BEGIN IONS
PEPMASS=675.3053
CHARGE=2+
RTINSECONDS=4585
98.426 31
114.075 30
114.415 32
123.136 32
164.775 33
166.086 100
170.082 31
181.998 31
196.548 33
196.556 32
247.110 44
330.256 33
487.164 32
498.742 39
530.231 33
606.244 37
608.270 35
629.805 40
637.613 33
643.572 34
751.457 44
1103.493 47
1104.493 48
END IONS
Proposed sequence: VM(ox)YSSFDDLTR - 60%; or anything else - 40%
Observed mass: 1348.596 Da
Peak assignments: 1103.493: y9 | 247.110: b2 | 1104.493: y9 13C

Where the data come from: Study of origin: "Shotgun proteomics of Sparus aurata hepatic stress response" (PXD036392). The specimen is from Sparus aurata. The sample: material: liver; trial: net handling; time: 45 days. Digestion was done with trypsin. Data acquired on Q Exactive.